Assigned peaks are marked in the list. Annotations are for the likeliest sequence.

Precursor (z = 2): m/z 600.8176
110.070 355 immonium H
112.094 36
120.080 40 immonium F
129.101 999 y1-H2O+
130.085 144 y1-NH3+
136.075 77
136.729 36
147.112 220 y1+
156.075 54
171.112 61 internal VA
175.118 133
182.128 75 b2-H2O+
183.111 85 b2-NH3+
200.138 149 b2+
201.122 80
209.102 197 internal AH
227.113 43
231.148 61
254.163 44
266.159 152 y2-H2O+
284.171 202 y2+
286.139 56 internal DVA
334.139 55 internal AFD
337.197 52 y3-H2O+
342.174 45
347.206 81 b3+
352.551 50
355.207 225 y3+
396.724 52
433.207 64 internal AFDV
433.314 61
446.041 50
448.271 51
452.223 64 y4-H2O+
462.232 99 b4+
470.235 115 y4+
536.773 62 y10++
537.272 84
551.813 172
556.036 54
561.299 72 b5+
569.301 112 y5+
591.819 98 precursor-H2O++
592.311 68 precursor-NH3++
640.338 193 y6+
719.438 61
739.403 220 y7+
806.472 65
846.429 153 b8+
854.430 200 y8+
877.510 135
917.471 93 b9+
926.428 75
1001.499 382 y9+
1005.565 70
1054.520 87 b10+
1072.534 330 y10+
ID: KAFDVAVDAHK
ID confidence: 99%
Modifications: none | Formula: C54H85N15O16 | Error: -7.7 ppm | Taxon: Flavobacterium johnsoniae

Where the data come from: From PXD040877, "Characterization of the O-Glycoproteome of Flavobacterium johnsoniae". Taxonomy: Flavobacterium johnsoniae UW101. Recorded for this sample: strain: UW101; material: soluble fraction; extract: SDS-PAGE gel bands, trypsin digest. The protein sample was treated with trypsin for digestion. The experiment used Orbitrap Fusion Lumos as its mass spectrometer.